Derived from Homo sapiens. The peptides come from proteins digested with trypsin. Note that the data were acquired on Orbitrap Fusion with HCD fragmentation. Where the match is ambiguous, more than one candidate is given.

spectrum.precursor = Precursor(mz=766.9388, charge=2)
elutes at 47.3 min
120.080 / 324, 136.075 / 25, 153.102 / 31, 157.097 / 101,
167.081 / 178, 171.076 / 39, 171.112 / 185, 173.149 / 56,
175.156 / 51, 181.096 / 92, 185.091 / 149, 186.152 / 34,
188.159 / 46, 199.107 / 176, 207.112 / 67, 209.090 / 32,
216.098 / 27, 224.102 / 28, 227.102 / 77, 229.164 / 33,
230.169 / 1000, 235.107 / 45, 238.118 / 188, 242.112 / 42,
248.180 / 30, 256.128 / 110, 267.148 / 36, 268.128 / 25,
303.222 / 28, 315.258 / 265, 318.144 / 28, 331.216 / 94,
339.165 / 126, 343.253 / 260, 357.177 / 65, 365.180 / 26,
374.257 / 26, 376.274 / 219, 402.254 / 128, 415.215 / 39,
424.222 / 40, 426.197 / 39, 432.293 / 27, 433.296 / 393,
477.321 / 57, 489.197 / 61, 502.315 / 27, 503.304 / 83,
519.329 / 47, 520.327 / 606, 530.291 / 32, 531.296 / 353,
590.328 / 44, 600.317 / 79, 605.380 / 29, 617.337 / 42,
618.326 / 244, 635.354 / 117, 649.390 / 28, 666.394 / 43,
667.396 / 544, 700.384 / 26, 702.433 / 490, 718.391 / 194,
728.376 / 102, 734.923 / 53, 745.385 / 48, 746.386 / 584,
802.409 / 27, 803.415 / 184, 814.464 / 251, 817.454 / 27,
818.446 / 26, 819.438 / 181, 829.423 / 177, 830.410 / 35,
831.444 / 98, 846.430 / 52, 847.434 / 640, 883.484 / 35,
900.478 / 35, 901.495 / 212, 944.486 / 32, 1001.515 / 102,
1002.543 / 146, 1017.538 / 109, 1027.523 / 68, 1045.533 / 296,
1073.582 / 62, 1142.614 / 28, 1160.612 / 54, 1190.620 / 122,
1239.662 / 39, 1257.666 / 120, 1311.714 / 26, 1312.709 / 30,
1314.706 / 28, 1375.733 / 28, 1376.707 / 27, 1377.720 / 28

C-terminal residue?
Lysine [K].

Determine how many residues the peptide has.
The peptide has 10 residues.

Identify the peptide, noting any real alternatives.
[+229.1629]-IPEFDPGATK[+229.1629] (prob. 99%)

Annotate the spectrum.
230.169 tag ion, 702.433 y5, 120.080 imm. F, 315.258 a1, 343.253 b1, 376.274 y1, 1190.620 y9, 831.444 b5, 477.321 y2, 605.380 y4, 817.454 y6

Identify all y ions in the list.
y1, y2, y4, y5, y6 and y9.

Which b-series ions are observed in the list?
b1 and b5.

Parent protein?
REST corepressor 3 (RCOR3, Q9P2K3), residues 11 to 20.

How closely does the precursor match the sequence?
By calculation the m/z is 766.9399, which means an error of -1.4 ppm.